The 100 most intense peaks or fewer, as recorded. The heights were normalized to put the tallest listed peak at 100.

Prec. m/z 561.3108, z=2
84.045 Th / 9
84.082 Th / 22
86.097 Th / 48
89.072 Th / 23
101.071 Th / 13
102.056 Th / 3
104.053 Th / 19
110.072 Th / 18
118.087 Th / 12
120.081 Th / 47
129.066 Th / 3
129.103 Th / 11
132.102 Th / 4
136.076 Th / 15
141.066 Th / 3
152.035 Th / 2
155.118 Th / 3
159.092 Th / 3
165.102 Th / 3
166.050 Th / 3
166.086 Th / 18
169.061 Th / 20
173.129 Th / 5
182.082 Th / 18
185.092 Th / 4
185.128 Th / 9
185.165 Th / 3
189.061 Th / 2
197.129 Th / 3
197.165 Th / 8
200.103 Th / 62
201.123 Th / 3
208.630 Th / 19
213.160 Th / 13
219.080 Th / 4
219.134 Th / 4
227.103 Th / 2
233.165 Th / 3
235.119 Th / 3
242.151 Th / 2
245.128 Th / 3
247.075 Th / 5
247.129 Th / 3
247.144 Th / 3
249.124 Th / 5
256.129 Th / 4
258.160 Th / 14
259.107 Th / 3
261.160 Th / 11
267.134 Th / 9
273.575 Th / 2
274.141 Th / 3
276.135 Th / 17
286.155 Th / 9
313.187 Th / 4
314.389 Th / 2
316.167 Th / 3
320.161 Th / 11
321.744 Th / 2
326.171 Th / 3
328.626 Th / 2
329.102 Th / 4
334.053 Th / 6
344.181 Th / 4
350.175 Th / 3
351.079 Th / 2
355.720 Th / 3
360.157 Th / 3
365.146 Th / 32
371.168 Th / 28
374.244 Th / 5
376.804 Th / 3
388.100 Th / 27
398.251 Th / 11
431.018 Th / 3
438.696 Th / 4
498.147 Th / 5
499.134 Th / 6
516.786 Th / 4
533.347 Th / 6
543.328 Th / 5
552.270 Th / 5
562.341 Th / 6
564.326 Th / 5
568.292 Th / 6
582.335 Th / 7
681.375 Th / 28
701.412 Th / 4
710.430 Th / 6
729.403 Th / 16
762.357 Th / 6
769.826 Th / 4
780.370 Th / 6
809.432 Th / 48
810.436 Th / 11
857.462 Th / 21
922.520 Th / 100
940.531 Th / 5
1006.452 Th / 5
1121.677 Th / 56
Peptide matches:
- AQIQIRVMY | 99%
Mods: none
Precursor error: +0.7 ppm
Cleavages seen: 6 of 8
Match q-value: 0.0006
Source protein: Macrosialin (CD68, P34810)
Location: 174-182
Measured neutral mass: 1120.607 Da
Labelled peaks: [(84.045, "Imm-Q-NH3"), (86.097, "Imm-L/I"), (101.071, "Imm-Q"), (104.053, "Imm-M"), (136.076, "Imm-Y"), (182.082, "y1"), (200.103, "b2"), (276.135, "y4-NH3^2+"), (313.187, "b3"), (355.720, "b6^2+"), (398.251, "QIR internal"), (568.292, "y4"), (681.375, "y5"), (710.430, "b6"), (809.432, "y6"), (810.436, "y6 13C"), (922.520, "y7")]

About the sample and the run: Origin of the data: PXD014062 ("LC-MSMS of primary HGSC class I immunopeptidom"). The sample material stems from Homo sapiens. The sample: material: ovarian tumor tissue; clinical group: high-grade serous ovarian carcinoma; extract: MHC class I immunoprecipitated peptides (W6/32). Data were acquired on peptides that had not been treated with a protease. These spectra were measured on Q Exactive HF.